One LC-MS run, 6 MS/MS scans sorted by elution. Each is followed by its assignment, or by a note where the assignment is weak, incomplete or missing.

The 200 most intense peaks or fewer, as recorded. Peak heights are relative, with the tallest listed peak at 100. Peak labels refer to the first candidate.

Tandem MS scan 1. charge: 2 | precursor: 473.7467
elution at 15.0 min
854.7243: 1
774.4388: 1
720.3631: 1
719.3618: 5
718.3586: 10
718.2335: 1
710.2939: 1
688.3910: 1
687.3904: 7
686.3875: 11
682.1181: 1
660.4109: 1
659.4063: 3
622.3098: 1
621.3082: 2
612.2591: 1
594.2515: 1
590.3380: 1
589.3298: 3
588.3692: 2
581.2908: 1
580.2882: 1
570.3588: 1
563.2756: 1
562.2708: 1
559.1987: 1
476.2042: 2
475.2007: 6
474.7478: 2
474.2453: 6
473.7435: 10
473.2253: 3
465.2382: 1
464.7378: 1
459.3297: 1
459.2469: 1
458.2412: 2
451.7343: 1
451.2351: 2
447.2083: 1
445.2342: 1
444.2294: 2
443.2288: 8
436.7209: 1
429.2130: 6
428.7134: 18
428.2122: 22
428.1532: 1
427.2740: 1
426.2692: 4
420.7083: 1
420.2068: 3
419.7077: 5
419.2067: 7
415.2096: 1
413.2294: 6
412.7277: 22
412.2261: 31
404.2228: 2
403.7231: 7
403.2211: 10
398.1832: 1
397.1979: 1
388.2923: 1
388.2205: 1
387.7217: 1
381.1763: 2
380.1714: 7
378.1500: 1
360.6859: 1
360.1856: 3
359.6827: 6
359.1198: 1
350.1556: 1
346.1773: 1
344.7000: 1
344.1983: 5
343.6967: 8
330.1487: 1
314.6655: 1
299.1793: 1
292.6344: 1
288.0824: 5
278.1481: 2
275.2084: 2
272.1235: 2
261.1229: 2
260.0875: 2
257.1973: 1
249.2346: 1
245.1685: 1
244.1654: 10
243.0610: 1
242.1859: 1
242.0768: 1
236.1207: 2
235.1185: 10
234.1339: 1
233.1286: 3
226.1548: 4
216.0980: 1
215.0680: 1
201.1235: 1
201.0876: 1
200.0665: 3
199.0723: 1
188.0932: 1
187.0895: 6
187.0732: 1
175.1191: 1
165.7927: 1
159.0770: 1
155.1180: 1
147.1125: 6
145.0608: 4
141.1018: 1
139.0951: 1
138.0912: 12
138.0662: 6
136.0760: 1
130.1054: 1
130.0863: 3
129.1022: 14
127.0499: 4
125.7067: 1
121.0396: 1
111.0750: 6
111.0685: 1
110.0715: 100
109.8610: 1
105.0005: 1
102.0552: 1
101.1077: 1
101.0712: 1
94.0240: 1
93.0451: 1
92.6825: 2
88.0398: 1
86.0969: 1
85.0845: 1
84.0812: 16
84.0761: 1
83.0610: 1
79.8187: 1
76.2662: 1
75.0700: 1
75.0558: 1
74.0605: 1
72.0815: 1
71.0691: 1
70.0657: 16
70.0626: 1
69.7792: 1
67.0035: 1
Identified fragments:
y1 +K: 147.1125
y2 +K: 275.2084
y3 +L: 388.2923
y4 +A: 459.3297
y5 +E: 588.3692
y6 +A: 659.4063
y7 +D: 774.4388
y7++: 387.7217
b2 +[+57.0215]-DD: 288.0824
b3 +A: 359.1198
b5 +EA: 559.1987
y1-H2O: 129.1022
y1-NH3: 130.0863
y2-H2O: 257.1973
y5-H2O: 570.3588
a1: 145.0608
a2: 260.0875
p-H2O++: 464.7378
p++: 473.7435
immonium K-NH3: 84.0812
immonium L/I: 86.0969
immonium D: 88.0398
immonium K: 101.1077
immonium E: 102.0552
immonium K-NH3 isotope: 85.0845
y1-H2O isotope: 130.1054
y7++ isotope: 388.2205
p-H2O++ isotope: 465.2382
p++ isotope: 474.2453
p++ 2nd isotope: 474.7478
y6 isotope: 660.4109
Best hit: [+57.0215]-DDAEALKK
Assignment confidence: less likely
Alternatives: D[+57.0215]DAEALKK (less likely)
The peaks do not settle the modification site.

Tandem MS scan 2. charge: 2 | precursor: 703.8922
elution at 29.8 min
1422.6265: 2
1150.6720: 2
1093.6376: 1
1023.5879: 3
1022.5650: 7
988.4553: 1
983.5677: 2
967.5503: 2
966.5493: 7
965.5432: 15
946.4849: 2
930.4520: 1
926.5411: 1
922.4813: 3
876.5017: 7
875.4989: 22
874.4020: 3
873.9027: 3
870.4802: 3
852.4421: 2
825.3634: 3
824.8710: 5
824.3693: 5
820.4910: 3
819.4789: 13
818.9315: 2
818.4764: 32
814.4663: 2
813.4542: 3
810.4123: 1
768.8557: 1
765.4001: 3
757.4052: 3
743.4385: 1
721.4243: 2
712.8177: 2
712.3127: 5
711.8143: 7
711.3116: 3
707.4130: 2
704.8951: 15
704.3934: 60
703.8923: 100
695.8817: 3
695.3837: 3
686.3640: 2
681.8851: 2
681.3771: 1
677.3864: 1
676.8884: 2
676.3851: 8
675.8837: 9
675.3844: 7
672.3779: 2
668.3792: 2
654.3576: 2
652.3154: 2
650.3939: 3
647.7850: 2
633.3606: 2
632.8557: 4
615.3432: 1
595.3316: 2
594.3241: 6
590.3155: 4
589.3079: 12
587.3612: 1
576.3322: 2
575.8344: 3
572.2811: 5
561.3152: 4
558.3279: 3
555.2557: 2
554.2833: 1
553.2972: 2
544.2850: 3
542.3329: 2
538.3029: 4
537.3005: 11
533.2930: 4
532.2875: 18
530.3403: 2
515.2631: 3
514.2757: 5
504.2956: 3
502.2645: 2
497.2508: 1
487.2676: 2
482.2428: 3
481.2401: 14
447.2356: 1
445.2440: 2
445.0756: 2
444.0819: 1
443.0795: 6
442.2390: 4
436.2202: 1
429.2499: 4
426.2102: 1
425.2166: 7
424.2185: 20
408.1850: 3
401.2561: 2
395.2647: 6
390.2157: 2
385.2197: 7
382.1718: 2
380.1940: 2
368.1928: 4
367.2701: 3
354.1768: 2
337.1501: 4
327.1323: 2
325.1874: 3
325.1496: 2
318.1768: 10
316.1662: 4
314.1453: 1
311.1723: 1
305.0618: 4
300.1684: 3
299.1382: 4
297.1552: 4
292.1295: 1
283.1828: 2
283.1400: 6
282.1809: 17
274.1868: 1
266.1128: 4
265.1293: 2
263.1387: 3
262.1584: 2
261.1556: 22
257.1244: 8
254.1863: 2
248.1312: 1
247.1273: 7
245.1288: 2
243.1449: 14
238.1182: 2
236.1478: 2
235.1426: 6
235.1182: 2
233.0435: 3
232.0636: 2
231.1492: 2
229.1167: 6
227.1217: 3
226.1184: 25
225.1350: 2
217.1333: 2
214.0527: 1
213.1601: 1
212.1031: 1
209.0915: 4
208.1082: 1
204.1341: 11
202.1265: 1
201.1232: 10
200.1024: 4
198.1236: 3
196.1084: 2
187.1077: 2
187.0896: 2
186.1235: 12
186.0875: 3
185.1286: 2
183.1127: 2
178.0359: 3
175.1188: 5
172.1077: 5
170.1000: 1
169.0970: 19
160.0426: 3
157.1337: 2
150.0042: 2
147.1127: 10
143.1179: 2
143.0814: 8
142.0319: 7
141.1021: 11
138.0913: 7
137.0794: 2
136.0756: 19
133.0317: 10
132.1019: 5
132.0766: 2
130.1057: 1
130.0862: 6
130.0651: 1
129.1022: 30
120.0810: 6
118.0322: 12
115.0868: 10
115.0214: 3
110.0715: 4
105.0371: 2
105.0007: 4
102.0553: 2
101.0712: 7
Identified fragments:
y1 +K: 147.1127
y2 +G: 204.1341
y3 +G: 261.1556
y4 +Y: 424.2185
y5 +I: 537.3005
y7 +AI: 721.4243
y8 +P: 818.4764
y9 +F: 965.5432
y10++ +K[+57.0215]: 575.8344
y11++ +N: 632.8557
y12++ +A: 668.3792
b2 +AA: 143.0814
b3 +N: 257.1244
b4 +K[+57.0215]: 442.2390
b5 +F: 589.3079
b6 +P: 686.3640
b7 +A: 757.4052
b8 +I: 870.4802
b9 +I: 983.5677
y1-H2O: 129.1022
y1-NH3: 130.0862
y2-H2O: 186.1235
y2-NH3: 187.1077
y3-H2O: 243.1449
b4-NH3: 425.2166
b5-NH3: 572.2811
a2: 115.0868
a5: 561.3152
p-NH3++: 695.3837
p++: 703.8923
int PAI: 282.1809
int FPA: 316.1662
int PAII: 395.2647
int FPAI: 429.2499
int NK[+57.0215]F: 447.2356
int NK[+57.0215]FP: 544.2850
int PAIIY: 558.3279
immonium F: 120.0810
immonium Y: 136.0756
y1-H2O isotope: 130.1057
immonium Y isotope: 137.0794
y3 isotope: 262.1584
int PAI isotope: 283.1828
y5 isotope: 538.3029
y10++ isotope: 576.3322
b5 isotope: 590.3155
y11++ isotope: 633.3606
p-NH3++ isotope: 695.8817
p++ isotope: 704.3934
p++ 2nd isotope: 704.8951
y8 isotope: 819.4789
y9 isotope: 966.5493
y9 2nd isotope: 967.5503
Best hit: AANK[+57.0215]FPAIIYGGK
Assignment confidence: about even

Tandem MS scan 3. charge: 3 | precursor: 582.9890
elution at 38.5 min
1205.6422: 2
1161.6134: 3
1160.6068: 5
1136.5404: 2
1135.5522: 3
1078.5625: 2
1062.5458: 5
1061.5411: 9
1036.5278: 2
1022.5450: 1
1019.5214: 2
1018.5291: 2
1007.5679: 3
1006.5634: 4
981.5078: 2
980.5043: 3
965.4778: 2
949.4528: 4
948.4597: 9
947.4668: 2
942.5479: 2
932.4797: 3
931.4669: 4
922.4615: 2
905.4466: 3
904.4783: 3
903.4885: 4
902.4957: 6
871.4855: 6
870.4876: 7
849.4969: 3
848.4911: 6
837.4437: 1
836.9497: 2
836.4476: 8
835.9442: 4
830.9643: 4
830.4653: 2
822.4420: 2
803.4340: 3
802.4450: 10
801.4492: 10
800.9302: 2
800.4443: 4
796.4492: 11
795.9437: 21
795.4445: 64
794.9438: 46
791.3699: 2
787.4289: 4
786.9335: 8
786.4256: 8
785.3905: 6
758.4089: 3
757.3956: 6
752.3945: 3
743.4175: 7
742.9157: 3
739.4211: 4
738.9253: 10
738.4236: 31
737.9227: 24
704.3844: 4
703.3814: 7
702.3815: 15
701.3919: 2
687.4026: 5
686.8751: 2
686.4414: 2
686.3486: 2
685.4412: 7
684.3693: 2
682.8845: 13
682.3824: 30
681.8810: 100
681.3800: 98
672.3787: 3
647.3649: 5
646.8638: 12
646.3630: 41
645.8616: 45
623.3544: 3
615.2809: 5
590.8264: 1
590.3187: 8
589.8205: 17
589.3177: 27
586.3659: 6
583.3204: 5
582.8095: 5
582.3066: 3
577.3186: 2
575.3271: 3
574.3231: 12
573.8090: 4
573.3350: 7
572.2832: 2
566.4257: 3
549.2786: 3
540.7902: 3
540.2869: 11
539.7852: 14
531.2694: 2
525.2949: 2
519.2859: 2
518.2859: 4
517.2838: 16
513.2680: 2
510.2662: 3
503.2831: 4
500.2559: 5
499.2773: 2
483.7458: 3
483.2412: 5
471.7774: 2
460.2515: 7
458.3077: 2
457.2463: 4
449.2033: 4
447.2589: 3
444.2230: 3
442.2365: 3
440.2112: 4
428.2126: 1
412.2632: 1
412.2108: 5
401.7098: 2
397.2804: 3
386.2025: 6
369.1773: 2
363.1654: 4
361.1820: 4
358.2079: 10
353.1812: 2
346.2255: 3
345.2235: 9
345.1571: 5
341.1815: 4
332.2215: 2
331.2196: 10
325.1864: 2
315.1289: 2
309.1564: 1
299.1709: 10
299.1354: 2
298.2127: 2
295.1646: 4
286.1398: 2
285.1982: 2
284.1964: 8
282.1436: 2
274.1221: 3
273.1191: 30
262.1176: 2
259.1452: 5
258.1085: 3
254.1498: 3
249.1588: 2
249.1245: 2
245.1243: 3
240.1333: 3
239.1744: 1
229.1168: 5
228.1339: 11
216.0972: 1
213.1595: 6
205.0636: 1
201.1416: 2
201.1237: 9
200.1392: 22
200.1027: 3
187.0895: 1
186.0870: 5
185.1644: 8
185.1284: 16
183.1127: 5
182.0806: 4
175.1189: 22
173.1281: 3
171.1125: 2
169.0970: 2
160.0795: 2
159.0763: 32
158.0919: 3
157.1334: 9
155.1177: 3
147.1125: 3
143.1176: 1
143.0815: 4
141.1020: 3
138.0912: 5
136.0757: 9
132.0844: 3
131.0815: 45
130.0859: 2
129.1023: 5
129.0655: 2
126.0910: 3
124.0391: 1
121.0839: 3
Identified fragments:
y1 +R: 175.1189
y2 +R: 331.2196
y4 +GE: 517.2838
y4++: 259.1452
y6++ +K[+42.0106]D: 401.7098
y7 +Y: 965.4778
y7++: 483.2412
y8 +L: 1078.5625
y8++: 539.7852
y9++ +V: 589.3177
y10++ +L: 645.8616
y11++ +A: 681.3800
y12++ +I: 737.9227
y13++ +N: 794.9438
y14++ +A: 830.4653
b2 +SA: 159.0763
b3 +N: 273.1191
b4 +I: 386.2025
y1-NH3: 158.0919
y4-H2O: 499.2773
y4-NH3: 500.2559
y5-NH3: 615.2809
y6-NH3: 785.3905
y7-H2O: 947.4668
y7-NH3: 948.4597
y8-NH3: 1061.5411
y8-NH3++: 531.2694
y9-NH3: 1160.6068
y11-H2O++: 672.3787
y13-NH3++: 786.4256
b4-NH3: 369.1773
b5-NH3: 440.2112
a2: 131.0815
a3: 245.1243
a4: 358.2079
int IA-CO: 157.1334
int IA: 185.1284
int LV-CO: 185.1644
int AN: 186.0870
int NI-CO: 200.1392
int LV: 213.1595
int NI: 228.1339
int ALV: 284.1964
int K[+42.0106]D: 286.1398
int IAL: 298.2127
int ANI: 299.1709
int IALV: 397.2804
int LYK[+42.0106]: 447.2589
int YK[+42.0106]D: 449.2033
immonium K(ac)-NH3: 126.0910
immonium Y: 136.0757
immonium K(ac): 143.1176
a2 isotope: 132.0844
b2 isotope: 160.0795
int AN isotope: 187.0895
int NI-CO isotope: 201.1416
b3 isotope: 274.1221
int ALV isotope: 285.1982
y2 isotope: 332.2215
y7++ isotope: 483.7458
y4 isotope: 518.2859
y4 2nd isotope: 519.2859
y8++ isotope: 540.2869
y8++ 2nd isotope: 540.7902
y9++ isotope: 589.8205
y9++ 2nd isotope: 590.3187
y10++ isotope: 646.3630
y10++ 2nd isotope: 646.8638
y10++ 3rd isotope: 647.3649
y11++ isotope: 681.8810
y11++ 2nd isotope: 682.3824
y11++ 3rd isotope: 682.8845
y12++ isotope: 738.4236
y12++ 2nd isotope: 738.9253
y12++ 3rd isotope: 739.4211
y13-NH3++ isotope: 786.9335
y13-NH3++ 2nd isotope: 787.4289
y13++ isotope: 795.4445
y13++ 2nd isotope: 795.9437
y13++ 3rd isotope: 796.4492
y8-NH3 isotope: 1062.5458
y9-NH3 isotope: 1161.6134
Best hit: SANIALVLYK[+42.0106]DGERR
Assignment confidence: highly likely

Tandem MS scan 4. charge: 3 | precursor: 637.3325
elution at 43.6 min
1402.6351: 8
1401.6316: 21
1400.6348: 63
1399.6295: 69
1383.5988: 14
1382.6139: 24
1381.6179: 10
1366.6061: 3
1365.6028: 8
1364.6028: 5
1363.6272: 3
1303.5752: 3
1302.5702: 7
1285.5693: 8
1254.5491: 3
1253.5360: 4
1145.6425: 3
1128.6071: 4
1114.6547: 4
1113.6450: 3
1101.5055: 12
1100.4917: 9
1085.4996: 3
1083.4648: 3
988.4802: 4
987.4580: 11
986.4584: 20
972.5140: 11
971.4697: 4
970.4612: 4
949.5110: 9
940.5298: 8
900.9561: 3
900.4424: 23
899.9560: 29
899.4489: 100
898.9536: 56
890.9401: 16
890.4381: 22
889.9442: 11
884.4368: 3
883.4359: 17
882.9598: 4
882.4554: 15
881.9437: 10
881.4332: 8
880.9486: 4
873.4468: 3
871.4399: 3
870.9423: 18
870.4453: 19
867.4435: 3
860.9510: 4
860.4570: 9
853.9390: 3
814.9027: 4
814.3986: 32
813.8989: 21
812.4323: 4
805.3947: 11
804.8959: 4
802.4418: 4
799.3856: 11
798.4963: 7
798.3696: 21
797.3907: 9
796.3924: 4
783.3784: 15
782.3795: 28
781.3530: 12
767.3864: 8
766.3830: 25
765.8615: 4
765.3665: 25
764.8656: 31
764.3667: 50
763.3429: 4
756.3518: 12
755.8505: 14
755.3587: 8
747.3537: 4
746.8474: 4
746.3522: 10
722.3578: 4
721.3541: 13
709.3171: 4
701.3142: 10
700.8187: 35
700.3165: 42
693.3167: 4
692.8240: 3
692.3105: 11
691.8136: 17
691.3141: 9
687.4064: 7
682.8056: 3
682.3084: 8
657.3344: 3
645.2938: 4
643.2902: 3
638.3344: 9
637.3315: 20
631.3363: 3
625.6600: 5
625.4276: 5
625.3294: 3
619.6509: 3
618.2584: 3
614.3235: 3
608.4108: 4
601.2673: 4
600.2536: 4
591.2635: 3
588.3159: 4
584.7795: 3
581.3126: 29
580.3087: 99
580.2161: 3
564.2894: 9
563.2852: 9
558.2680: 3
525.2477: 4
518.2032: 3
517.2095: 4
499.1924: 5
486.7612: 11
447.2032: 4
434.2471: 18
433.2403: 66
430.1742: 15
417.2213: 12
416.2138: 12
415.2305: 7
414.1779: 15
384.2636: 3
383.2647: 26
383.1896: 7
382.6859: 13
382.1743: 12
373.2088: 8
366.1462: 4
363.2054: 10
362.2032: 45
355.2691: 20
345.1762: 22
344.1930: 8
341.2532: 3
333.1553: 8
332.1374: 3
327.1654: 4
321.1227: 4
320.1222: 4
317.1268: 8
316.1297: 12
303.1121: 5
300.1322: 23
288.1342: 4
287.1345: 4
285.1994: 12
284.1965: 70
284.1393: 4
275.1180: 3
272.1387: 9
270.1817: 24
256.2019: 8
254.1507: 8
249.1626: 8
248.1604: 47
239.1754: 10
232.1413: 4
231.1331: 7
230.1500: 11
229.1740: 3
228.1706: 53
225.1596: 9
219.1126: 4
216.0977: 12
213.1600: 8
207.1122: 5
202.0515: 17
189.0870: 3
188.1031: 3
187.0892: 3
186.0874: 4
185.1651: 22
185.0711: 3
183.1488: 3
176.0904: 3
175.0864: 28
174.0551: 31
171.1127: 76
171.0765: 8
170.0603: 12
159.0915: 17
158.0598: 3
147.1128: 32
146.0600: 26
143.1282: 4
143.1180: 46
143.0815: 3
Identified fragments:
y1 +K: 147.1128
y2 +T: 248.1604
y3 +N: 362.2032
y4 +A: 433.2403
y6 +WY: 782.3795
y7 +T: 883.4359
y8 +S: 970.4612
y10 +W[+31.9898]N: 1302.5702
y11 +P: 1399.6295
y11++: 700.3165
y12++ +K: 764.3667
y13++ +V: 813.8989
y14++ +I: 870.4453
y15++ +G: 898.9536
b2 +LG: 171.1127
b3 +I: 284.1965
b4 +V: 383.2647
b6 +KP: 608.4108
b8 +W[+31.9898]N: 940.5298
b10 +ST: 1128.6071
y2-H2O: 230.1500
y2-NH3: 231.1331
y3-H2O: 344.1930
y3-NH3: 345.1762
y4-H2O: 415.2305
y4-NH3: 416.2138
y6-H2O++: 382.6859
y11-H2O: 1381.6179
y11-NH3: 1382.6139
y11-H2O++: 691.3141
y12-H2O++: 755.3587
y12-NH3++: 755.8505
y13-H2O++: 804.8959
y15-H2O++: 889.9442
y15-NH3++: 890.4381
b13-NH3++: 766.3830
a2: 143.1180
a3: 256.2019
a4: 355.2691
p+++: 637.3315
int ST-H2O: 171.0765
int IV-CO: 185.1651
int AN: 186.0874
int NT-CO: 188.1031
int ST: 189.0870
int IV: 213.1600
int NT: 216.0977
int VK: 228.1706
int GIV: 270.1817
int ANT: 287.1345
int TW: 288.1342
int PW[+31.9898]: 316.1297
int IVK: 341.2532
int PW[+31.9898]N: 430.1742
int KPW[+31.9898]N: 558.2680
immonium W: 159.0915
int VK isotope: 229.1740
y2 isotope: 249.1626
b3 isotope: 285.1994
y3 isotope: 363.2054
y6-H2O++ isotope: 383.1896
y4 isotope: 434.2471
y11++ isotope: 700.8187
y11++ 2nd isotope: 701.3142
y12-NH3++ isotope: 756.3518
y12++ isotope: 764.8656
y12++ 2nd isotope: 765.3665
y12++ 3rd isotope: 765.8615
y6 isotope: 783.3784
y13++ isotope: 814.3986
y13++ 2nd isotope: 814.9027
y14++ isotope: 870.9423
y14++ 2nd isotope: 871.4399
y7 isotope: 884.4368
y15-NH3++ isotope: 890.9401
y15++ isotope: 899.4489
y15++ 2nd isotope: 899.9560
y8 isotope: 971.4697
y10 isotope: 1303.5752
y11 isotope: 1400.6348
y11 2nd isotope: 1401.6316
y11 3rd isotope: 1402.6351
Best hit: LGIVKPW[+31.9898]NSTWYANTK
Assignment confidence: highly likely

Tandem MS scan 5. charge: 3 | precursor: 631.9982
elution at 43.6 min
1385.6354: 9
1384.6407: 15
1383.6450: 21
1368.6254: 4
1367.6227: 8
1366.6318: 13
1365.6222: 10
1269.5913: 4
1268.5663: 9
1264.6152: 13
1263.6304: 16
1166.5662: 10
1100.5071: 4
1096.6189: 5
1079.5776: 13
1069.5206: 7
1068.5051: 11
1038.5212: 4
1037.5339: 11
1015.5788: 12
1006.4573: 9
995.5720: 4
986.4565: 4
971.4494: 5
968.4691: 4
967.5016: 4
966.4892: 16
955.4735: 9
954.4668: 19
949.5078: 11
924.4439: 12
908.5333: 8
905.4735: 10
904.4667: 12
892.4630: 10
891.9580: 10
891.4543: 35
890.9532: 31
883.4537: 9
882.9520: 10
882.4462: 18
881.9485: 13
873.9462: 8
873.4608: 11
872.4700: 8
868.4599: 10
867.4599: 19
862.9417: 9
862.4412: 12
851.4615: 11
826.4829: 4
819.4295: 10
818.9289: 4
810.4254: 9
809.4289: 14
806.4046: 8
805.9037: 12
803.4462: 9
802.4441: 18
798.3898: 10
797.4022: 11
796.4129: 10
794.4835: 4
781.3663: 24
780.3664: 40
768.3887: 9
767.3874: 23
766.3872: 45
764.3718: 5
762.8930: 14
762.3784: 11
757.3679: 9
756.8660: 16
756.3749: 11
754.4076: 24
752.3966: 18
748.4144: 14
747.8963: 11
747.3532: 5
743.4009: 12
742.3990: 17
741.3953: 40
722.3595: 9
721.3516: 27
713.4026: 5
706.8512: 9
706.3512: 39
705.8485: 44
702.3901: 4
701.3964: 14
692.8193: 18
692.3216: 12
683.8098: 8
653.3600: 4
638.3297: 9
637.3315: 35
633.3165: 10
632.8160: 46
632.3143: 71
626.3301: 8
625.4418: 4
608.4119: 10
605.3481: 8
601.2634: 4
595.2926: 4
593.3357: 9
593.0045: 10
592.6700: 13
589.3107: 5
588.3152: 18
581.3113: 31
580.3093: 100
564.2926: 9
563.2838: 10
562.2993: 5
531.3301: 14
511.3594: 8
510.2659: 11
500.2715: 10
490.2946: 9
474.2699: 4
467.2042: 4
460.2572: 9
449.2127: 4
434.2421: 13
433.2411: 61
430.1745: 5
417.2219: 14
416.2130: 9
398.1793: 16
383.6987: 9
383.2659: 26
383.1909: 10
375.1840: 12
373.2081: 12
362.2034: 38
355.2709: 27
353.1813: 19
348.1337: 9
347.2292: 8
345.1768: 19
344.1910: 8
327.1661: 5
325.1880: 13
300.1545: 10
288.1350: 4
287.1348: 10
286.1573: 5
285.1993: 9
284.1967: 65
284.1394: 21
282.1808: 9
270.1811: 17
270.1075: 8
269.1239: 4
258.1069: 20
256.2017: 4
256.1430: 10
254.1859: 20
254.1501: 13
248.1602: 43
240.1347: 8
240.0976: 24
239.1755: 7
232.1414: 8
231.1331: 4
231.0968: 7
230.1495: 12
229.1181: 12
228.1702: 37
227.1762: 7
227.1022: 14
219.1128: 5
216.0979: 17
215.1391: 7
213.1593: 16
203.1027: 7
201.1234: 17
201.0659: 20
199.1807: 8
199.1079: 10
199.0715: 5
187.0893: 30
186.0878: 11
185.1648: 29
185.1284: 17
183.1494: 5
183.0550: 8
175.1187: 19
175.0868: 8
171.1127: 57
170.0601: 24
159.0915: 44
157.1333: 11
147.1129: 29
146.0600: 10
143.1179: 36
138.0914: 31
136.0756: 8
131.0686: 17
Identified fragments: nothing assigned
Best hit: no confident match

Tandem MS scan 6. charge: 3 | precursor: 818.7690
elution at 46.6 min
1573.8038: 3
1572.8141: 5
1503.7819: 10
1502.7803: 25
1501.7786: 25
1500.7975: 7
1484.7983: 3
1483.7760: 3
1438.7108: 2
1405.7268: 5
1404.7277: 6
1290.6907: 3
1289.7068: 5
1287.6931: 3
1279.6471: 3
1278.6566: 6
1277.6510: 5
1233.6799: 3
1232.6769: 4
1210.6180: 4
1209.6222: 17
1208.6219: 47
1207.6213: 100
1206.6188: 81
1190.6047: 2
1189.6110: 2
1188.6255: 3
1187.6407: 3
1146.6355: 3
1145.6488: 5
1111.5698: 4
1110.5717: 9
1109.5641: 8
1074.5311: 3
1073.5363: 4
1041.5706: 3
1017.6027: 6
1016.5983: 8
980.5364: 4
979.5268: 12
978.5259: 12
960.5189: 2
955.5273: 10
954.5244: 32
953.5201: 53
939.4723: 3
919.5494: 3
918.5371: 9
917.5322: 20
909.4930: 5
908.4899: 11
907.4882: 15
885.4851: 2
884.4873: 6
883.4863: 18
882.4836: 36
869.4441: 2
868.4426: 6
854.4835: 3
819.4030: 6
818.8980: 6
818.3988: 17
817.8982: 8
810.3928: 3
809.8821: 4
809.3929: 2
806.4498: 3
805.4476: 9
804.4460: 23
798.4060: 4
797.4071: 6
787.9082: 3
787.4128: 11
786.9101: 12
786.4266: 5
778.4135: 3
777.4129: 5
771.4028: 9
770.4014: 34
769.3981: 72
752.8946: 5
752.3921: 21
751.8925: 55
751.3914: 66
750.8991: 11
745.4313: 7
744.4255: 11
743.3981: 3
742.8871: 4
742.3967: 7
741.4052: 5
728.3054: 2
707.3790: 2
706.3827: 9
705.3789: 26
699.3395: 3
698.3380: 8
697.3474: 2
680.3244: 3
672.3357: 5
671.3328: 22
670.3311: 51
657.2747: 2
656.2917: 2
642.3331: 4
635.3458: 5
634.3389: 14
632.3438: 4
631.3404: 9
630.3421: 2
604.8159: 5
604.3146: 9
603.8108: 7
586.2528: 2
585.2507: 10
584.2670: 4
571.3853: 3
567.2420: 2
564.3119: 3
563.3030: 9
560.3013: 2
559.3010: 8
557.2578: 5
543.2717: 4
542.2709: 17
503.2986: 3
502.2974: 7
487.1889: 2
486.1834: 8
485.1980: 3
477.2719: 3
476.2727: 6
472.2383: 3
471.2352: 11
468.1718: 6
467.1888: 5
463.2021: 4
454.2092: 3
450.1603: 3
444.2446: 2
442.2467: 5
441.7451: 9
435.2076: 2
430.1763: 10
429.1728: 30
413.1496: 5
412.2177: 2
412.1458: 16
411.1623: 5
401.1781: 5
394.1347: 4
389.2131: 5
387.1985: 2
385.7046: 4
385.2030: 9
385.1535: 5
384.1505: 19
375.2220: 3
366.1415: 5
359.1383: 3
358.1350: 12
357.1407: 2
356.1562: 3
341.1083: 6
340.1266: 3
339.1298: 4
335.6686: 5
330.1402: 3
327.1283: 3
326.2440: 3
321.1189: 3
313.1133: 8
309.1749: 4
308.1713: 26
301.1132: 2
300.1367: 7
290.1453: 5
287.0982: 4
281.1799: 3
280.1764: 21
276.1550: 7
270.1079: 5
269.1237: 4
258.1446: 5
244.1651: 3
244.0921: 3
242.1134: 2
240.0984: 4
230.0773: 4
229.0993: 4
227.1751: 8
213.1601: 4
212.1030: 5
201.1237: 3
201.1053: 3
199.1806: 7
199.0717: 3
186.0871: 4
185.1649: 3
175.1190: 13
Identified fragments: nothing assigned
Best hit: none found

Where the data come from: Recorded for this sample: method: data-dependent acquisition. The proteins underwent trypsin digestion. Fragmentation technique: HCD.